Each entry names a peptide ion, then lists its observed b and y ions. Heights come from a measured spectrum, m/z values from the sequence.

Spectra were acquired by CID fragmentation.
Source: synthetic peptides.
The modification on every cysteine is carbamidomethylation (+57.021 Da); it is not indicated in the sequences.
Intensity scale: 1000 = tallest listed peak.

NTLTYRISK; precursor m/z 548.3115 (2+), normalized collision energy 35
mz 216.098 | intensity 220 | assignment b_2
mz 234.145 | intensity 80 | assignment y_2
mz 252.169 | intensity 10 | assignment y_4(2+)
mz 329.182 | intensity 100 | assignment b_3
mz 347.229 | intensity 50 | assignment y_3
mz 375.201 | intensity 20 | assignment b_6(2+)
mz 384.224 | intensity 30 | assignment y_6(2+)
mz 430.230 | intensity 70 | assignment b_4
mz 431.743 | intensity 40 | assignment b_7(2+)
mz 440.766 | intensity 410 | assignment y_7(2+)
mz 475.259 | intensity 30 | assignment b_8(2+)
mz 491.290 | intensity 290 | assignment y_8(2+)
mz 503.330 | intensity 150 | assignment y_4
mz 666.393 | intensity 370 | assignment y_5
mz 749.394 | intensity 180 | assignment b_6
mz 767.441 | intensity 1000 | assignment y_6
mz 862.478 | intensity 230 | assignment b_7
mz 880.525 | intensity 540 | assignment y_7
mz 949.510 | intensity 190 | assignment b_8
mz 981.573 | intensity 10 | assignment y_8

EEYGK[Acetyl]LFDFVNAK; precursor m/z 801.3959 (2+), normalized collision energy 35
mz 259.092 | intensity 10 | assignment b_2
mz 332.193 | intensity 150 | assignment y_3
mz 422.156 | intensity 20 | assignment b_3
mz 431.261 | intensity 110 | assignment y_4
mz 479.177 | intensity 20 | assignment b_4
mz 562.311 | intensity 30 | assignment y_9(2+)
mz 578.330 | intensity 190 | assignment y_5
mz 590.822 | intensity 40 | assignment y_10(2+)
mz 649.283 | intensity 130 | assignment b_5
mz 672.353 | intensity 470 | assignment y_11(2+)
mz 693.357 | intensity 490 | assignment y_6
mz 762.367 | intensity 160 | assignment b_6
mz 840.425 | intensity 860 | assignment y_7
mz 909.435 | intensity 100 | assignment b_7
mz 953.509 | intensity 1000 | assignment y_8
mz 1024.462 | intensity 80 | assignment b_8
mz 1123.615 | intensity 70 | assignment y_9
mz 1171.531 | intensity 50 | assignment b_9
mz 1180.636 | intensity 180 | assignment y_10
mz 1270.599 | intensity 110 | assignment b_10
mz 1343.699 | intensity 60 | assignment y_11
mz 1384.642 | intensity 30 | assignment b_11
mz 1455.679 | intensity 40 | assignment b_12

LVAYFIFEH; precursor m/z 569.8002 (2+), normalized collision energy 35
mz 213.160 | intensity 200 | assignment b_2
mz 284.197 | intensity 100 | assignment b_3
mz 285.119 | intensity 20 | assignment y_2
mz 432.188 | intensity 150 | assignment y_3
mz 447.260 | intensity 80 | assignment b_4
mz 463.724 | intensity 30 | assignment y_7(2+)
mz 513.258 | intensity 20 | assignment y_8(2+)
mz 545.272 | intensity 140 | assignment y_4
mz 594.329 | intensity 50 | assignment b_5
mz 692.340 | intensity 320 | assignment y_5
mz 707.413 | intensity 120 | assignment b_6
mz 854.481 | intensity 20 | assignment b_7
mz 855.404 | intensity 220 | assignment y_6
mz 926.441 | intensity 1000 | assignment y_7
mz 983.524 | intensity 10 | assignment b_8
mz 1025.509 | intensity 20 | assignment y_8

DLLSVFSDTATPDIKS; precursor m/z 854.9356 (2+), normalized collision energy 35
mz 342.202 | intensity 30 | assignment b_3
mz 347.229 | intensity 90 | assignment y_3
mz 429.234 | intensity 20 | assignment b_4
mz 462.256 | intensity 10 | assignment y_4
mz 528.303 | intensity 50 | assignment b_5
mz 559.309 | intensity 1000 | assignment y_5
mz 660.356 | intensity 400 | assignment y_6
mz 675.371 | intensity 80 | assignment b_6
mz 684.338 | intensity 20 | assignment y_13(2+)
mz 731.393 | intensity 110 | assignment y_7
mz 740.880 | intensity 40 | assignment y_14(2+)
mz 762.403 | intensity 50 | assignment b_7
mz 797.422 | intensity 40 | assignment y_15(2+)
mz 802.414 | intensity 30 | assignment b_15(2+)
mz 832.441 | intensity 220 | assignment y_8
mz 877.430 | intensity 30 | assignment b_8
mz 947.468 | intensity 80 | assignment y_9
mz 978.478 | intensity 80 | assignment b_9
mz 1034.500 | intensity 180 | assignment y_10
mz 1049.515 | intensity 140 | assignment b_10
mz 1150.563 | intensity 580 | assignment b_11
mz 1181.568 | intensity 300 | assignment y_11
mz 1247.615 | intensity 10 | assignment b_12
mz 1280.637 | intensity 60 | assignment y_12
mz 1362.642 | intensity 20 | assignment b_13
mz 1367.669 | intensity 60 | assignment y_13
mz 1475.726 | intensity 240 | assignment b_14

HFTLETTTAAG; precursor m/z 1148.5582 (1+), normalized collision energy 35
mz 628.309 | intensity 70 | assignment b_5
mz 729.357 | intensity 50 | assignment b_6
mz 830.404 | intensity 80 | assignment b_7
mz 931.452 | intensity 170 | assignment b_8
mz 1002.489 | intensity 710 | assignment b_9
mz 1011.499 | intensity 20 | assignment y_10
mz 1073.526 | intensity 1000 | assignment b_10

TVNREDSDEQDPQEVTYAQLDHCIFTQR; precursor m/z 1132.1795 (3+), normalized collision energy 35
mz 404.225 | intensity 20 | assignment y_3
mz 481.237 | intensity 40 | assignment y_7(2+)
mz 551.294 | intensity 60 | assignment y_4
mz 600.310 | intensity 10 | assignment b_5
mz 664.378 | intensity 40 | assignment y_5
mz 694.841 | intensity 40 | assignment y_11(2+)
mz 715.337 | intensity 120 | assignment b_6
mz 776.372 | intensity 30 | assignment y_12(2+)
mz 802.369 | intensity 20 | assignment b_7
mz 822.343 | intensity 40 | assignment b_14(2+)
mz 824.408 | intensity 120 | assignment y_6
mz 826.896 | intensity 50 | assignment y_13(2+)
mz 871.877 | intensity 20 | assignment b_15(2+)
mz 876.430 | intensity 50 | assignment y_14(2+)
mz 917.396 | intensity 190 | assignment b_8
mz 922.401 | intensity 20 | assignment b_16(2+)
mz 940.952 | intensity 20 | assignment y_15(2+)
mz 961.467 | intensity 190 | assignment y_7
mz 1003.932 | intensity 10 | assignment b_17(2+)
mz 1004.981 | intensity 10 | assignment y_16(2+)
mz 1039.451 | intensity 20 | assignment b_18(2+)
mz 1046.438 | intensity 80 | assignment b_9
mz 1053.507 | intensity 1000 | assignment y_17(2+)
mz 1076.494 | intensity 160 | assignment y_8
mz 1103.480 | intensity 20 | assignment b_19(2+)
mz 1111.021 | intensity 40 | assignment y_18(2+)
mz 1174.497 | intensity 90 | assignment b_10
mz 1175.050 | intensity 40 | assignment y_19(2+)
mz 1189.578 | intensity 120 | assignment y_9
mz 1217.536 | intensity 10 | assignment b_21(2+)
mz 1239.571 | intensity 120 | assignment y_20(2+)
mz 1286.065 | intensity 40 | assignment b_22(2+)
mz 1289.524 | intensity 760 | assignment b_11
mz 1317.637 | intensity 120 | assignment y_10
mz 1340.601 | intensity 140 | assignment y_22(2+)
mz 1366.080 | intensity 40 | assignment b_23(2+)
mz 1388.674 | intensity 130 | assignment y_11
mz 1422.622 | intensity 50 | assignment b_24(2+)
mz 1462.636 | intensity 10 | assignment y_24(2+)
mz 1496.157 | intensity 40 | assignment b_25(2+)
mz 1514.635 | intensity 30 | assignment b_13
mz 1551.737 | intensity 80 | assignment y_12
mz 1610.710 | intensity 30 | assignment b_27(2+)
mz 1643.678 | intensity 40 | assignment b_14
mz 1652.785 | intensity 100 | assignment y_13
mz 1742.746 | intensity 50 | assignment b_15
mz 1751.853 | intensity 30 | assignment y_14
mz 1843.794 | intensity 10 | assignment b_16

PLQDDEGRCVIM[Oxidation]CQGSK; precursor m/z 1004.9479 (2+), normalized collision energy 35
mz 454.230 | intensity 222 | assignment b_4
mz 569.257 | intensity 444 | assignment b_5
mz 579.255 | intensity 222 | assignment y_5
mz 720.823 | intensity 222 | assignment y_12(2+)
mz 726.291 | intensity 222 | assignment y_6
mz 778.337 | intensity 333 | assignment y_13(2+)
mz 839.375 | intensity 111 | assignment y_7
mz 859.868 | intensity 222 | assignment b_14(2+)
mz 899.879 | intensity 222 | assignment y_15(2+)
mz 911.422 | intensity 222 | assignment b_8
mz 931.895 | intensity 111 | assignment b_16(2+)
mz 1170.521 | intensity 333 | assignment b_10
mz 1283.605 | intensity 1000 | assignment b_11
mz 1311.597 | intensity 222 | assignment y_11
mz 1430.640 | intensity 222 | assignment b_12
mz 1440.639 | intensity 444 | assignment y_12
mz 1555.666 | intensity 111 | assignment y_13

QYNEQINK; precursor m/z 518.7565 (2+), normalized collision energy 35
mz 147.113 | intensity 20 | assignment y_1
mz 261.156 | intensity 740 | assignment y_2
mz 292.129 | intensity 120 | assignment b_2
mz 373.196 | intensity 170 | assignment y_6(2+)
mz 374.240 | intensity 500 | assignment y_3
mz 406.172 | intensity 30 | assignment b_3
mz 454.727 | intensity 90 | assignment y_7(2+)
mz 502.298 | intensity 1000 | assignment y_4
mz 535.215 | intensity 70 | assignment b_4
mz 631.341 | intensity 340 | assignment y_5
mz 663.273 | intensity 50 | assignment b_5
mz 745.384 | intensity 440 | assignment y_6
mz 776.357 | intensity 90 | assignment b_6
mz 890.400 | intensity 80 | assignment b_7
mz 908.447 | intensity 50 | assignment y_7

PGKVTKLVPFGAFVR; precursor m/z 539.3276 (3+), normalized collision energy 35
mz 175.119 | intensity 14 | assignment y_1
mz 274.187 | intensity 29 | assignment y_2
mz 283.176 | intensity 43 | assignment b_3
mz 306.197 | intensity 29 | assignment b_6(2+)
mz 348.695 | intensity 29 | assignment y_6(2+)
mz 362.739 | intensity 72 | assignment b_7(2+)
mz 382.245 | intensity 43 | assignment b_4
mz 397.221 | intensity 1000 | assignment y_7(2+)
mz 412.274 | intensity 580 | assignment b_8(2+)
mz 421.256 | intensity 43 | assignment y_3
mz 446.756 | intensity 72 | assignment y_8(2+)
mz 460.800 | intensity 101 | assignment b_9(2+)
mz 483.293 | intensity 43 | assignment b_5
mz 492.293 | intensity 43 | assignment y_4
mz 503.298 | intensity 14 | assignment y_9(2+)
mz 549.314 | intensity 290 | assignment y_5
mz 562.845 | intensity 14 | assignment b_11(2+)
mz 567.345 | intensity 29 | assignment y_10(2+)
mz 598.364 | intensity 29 | assignment b_12(2+)
mz 611.388 | intensity 72 | assignment b_6
mz 617.869 | intensity 101 | assignment y_11(2+)
mz 667.403 | intensity 159 | assignment y_12(2+)
mz 671.898 | intensity 58 | assignment b_13(2+)
mz 696.383 | intensity 174 | assignment y_6
mz 721.432 | intensity 29 | assignment b_14(2+)
mz 724.472 | intensity 58 | assignment b_7
mz 731.451 | intensity 72 | assignment y_13(2+)
mz 759.961 | intensity 87 | assignment y_14(2+)
mz 793.436 | intensity 696 | assignment y_7
mz 823.540 | intensity 435 | assignment b_8
mz 892.504 | intensity 29 | assignment y_8
mz 1005.588 | intensity 14 | assignment y_9

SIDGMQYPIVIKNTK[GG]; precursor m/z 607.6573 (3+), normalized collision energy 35
mz 201.123 | intensity 110 | assignment b_2
mz 261.156 | intensity 40 | assignment y_1
mz 316.150 | intensity 40 | assignment b_3
mz 359.216 | intensity 20 | assignment y_5(2+)
mz 362.203 | intensity 20 | assignment y_2
mz 373.172 | intensity 20 | assignment b_4
mz 408.751 | intensity 30 | assignment y_6(2+)
mz 476.246 | intensity 30 | assignment y_3
mz 504.212 | intensity 30 | assignment b_5
mz 513.819 | intensity 90 | assignment y_8(2+)
mz 595.351 | intensity 140 | assignment y_9(2+)
mz 632.271 | intensity 30 | assignment b_6
mz 659.380 | intensity 100 | assignment y_10(2+)
mz 717.425 | intensity 90 | assignment y_5
mz 724.900 | intensity 90 | assignment y_11(2+)
mz 730.384 | intensity 10 | assignment b_13(2+)
mz 753.411 | intensity 110 | assignment y_12(2+)
mz 780.908 | intensity 40 | assignment b_14(2+)
mz 795.334 | intensity 30 | assignment b_7
mz 810.924 | intensity 1000 | assignment y_13(2+)
mz 816.494 | intensity 80 | assignment y_6
mz 892.387 | intensity 10 | assignment b_8
mz 1005.471 | intensity 30 | assignment b_9
mz 1026.631 | intensity 60 | assignment y_8

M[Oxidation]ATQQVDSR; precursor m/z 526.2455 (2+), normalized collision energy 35
mz 175.119 | intensity 235 | assignment y_1
mz 219.080 | intensity 588 | assignment b_2
mz 262.151 | intensity 1000 | assignment y_2
mz 377.178 | intensity 882 | assignment y_3
mz 417.209 | intensity 412 | assignment y_7(2+)
mz 448.186 | intensity 412 | assignment b_4
mz 452.728 | intensity 177 | assignment y_8(2+)
mz 476.246 | intensity 647 | assignment y_4
mz 576.245 | intensity 353 | assignment b_5
mz 604.305 | intensity 471 | assignment y_5
mz 675.313 | intensity 471 | assignment b_6
mz 732.363 | intensity 647 | assignment y_6
mz 790.340 | intensity 588 | assignment b_7
mz 833.411 | intensity 647 | assignment y_7
mz 877.372 | intensity 118 | assignment b_8
mz 904.448 | intensity 118 | assignment y_8

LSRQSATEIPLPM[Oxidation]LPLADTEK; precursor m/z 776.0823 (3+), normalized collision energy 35
mz 377.203 | intensity 20 | assignment y_3
mz 437.225 | intensity 40 | assignment b_8(2+)
mz 485.283 | intensity 90 | assignment b_4
mz 492.230 | intensity 20 | assignment y_4
mz 493.767 | intensity 80 | assignment b_9(2+)
mz 542.293 | intensity 100 | assignment b_10(2+)
mz 563.267 | intensity 20 | assignment y_5
mz 565.792 | intensity 680 | assignment y_10(2+)
mz 598.835 | intensity 190 | assignment b_11(2+)
mz 643.352 | intensity 20 | assignment b_6
mz 647.362 | intensity 10 | assignment b_12(2+)
mz 670.860 | intensity 1000 | assignment y_12(2+)
mz 720.879 | intensity 20 | assignment b_13(2+)
mz 727.402 | intensity 70 | assignment y_13(2+)
mz 744.400 | intensity 50 | assignment b_7
mz 825.948 | intensity 20 | assignment b_15(2+)
mz 842.447 | intensity 10 | assignment y_15(2+)
mz 873.442 | intensity 110 | assignment b_8
mz 886.488 | intensity 40 | assignment y_8
mz 918.008 | intensity 20 | assignment b_17(2+)
mz 975.522 | intensity 20 | assignment b_18(2+)
mz 986.527 | intensity 540 | assignment b_9
mz 1026.046 | intensity 20 | assignment b_19(2+)
mz 1033.523 | intensity 10 | assignment y_9
mz 1083.579 | intensity 10 | assignment b_10
mz 1090.567 | intensity 20 | assignment b_20(2+)
mz 1130.576 | intensity 310 | assignment y_10
mz 1196.663 | intensity 230 | assignment b_11
mz 1243.660 | intensity 20 | assignment y_11
mz 1340.713 | intensity 170 | assignment y_12

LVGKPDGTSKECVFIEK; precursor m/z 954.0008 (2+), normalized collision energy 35
mz 389.239 | intensity 30 | assignment y_3
mz 398.276 | intensity 60 | assignment b_4
mz 536.308 | intensity 80 | assignment y_4
mz 556.801 | intensity 30 | assignment b_11(2+)
mz 610.356 | intensity 160 | assignment b_6
mz 635.376 | intensity 40 | assignment y_5
mz 649.326 | intensity 20 | assignment y_11(2+)
mz 667.377 | intensity 30 | assignment b_7
mz 686.350 | intensity 20 | assignment b_13(2+)
mz 706.840 | intensity 10 | assignment y_12(2+)
mz 755.366 | intensity 100 | assignment y_13(2+)
mz 759.885 | intensity 60 | assignment b_14(2+)
mz 768.425 | intensity 40 | assignment b_8
mz 795.407 | intensity 60 | assignment y_6
mz 816.427 | intensity 100 | assignment b_15(2+)
mz 819.414 | intensity 80 | assignment y_14(2+)
mz 847.925 | intensity 380 | assignment y_15(2+)
mz 855.457 | intensity 30 | assignment b_9
mz 880.948 | intensity 220 | assignment b_16(2+)
mz 897.459 | intensity 70 | assignment y_16(2+)
mz 924.450 | intensity 80 | assignment y_7
mz 983.552 | intensity 40 | assignment b_10
mz 1052.544 | intensity 30 | assignment y_8
mz 1112.595 | intensity 40 | assignment b_11
mz 1139.577 | intensity 90 | assignment y_9
mz 1240.624 | intensity 20 | assignment y_10
mz 1272.625 | intensity 40 | assignment b_12
mz 1297.646 | intensity 350 | assignment y_11
mz 1371.694 | intensity 100 | assignment b_13
mz 1412.673 | intensity 30 | assignment y_12
mz 1509.725 | intensity 1000 | assignment y_13
mz 1518.762 | intensity 70 | assignment b_14
mz 1631.846 | intensity 80 | assignment b_15
mz 1694.842 | intensity 20 | assignment y_15
mz 1760.889 | intensity 10 | assignment b_16